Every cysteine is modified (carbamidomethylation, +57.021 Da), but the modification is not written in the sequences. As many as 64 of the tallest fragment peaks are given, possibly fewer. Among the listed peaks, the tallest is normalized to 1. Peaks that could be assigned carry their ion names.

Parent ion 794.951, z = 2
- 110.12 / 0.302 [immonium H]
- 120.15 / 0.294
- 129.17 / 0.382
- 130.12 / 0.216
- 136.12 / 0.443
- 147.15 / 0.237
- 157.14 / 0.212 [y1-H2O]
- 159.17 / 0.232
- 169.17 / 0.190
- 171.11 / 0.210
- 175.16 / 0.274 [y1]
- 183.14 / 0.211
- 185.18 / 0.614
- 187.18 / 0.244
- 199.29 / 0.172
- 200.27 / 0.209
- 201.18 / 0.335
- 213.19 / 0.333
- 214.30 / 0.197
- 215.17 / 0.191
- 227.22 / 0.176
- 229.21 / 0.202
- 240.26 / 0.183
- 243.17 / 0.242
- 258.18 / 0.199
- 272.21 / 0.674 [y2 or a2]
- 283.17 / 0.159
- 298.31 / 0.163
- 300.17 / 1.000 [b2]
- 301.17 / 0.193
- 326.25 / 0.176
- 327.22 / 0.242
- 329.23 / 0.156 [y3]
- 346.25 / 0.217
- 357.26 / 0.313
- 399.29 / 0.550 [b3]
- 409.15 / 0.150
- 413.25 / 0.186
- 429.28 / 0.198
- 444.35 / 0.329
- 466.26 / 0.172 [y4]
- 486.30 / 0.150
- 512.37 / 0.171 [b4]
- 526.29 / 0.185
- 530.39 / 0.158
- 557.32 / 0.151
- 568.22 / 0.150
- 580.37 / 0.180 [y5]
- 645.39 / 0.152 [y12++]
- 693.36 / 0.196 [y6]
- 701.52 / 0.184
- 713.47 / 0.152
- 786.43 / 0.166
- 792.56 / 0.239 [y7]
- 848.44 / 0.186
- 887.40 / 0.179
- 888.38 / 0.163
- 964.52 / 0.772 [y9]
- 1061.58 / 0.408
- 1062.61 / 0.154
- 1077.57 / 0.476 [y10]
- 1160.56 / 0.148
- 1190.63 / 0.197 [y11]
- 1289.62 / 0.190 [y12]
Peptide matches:
- WLVILGDVLNHGPR (confidence 0.99)
Matched intensity: 36%
Bonds covered: 10 of 13
Neutral mass: 1587.887 Da

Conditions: The sample: organism: Salmonella enterica serovar Typhimurium; material: cells; medium: M9CA medium with glucose. Cleavage enzyme: trypsin. Data acquired on Orbitrap Fusion Lumos. Low-resolution MS/MS; allow 0.5 m/z on fragment masses.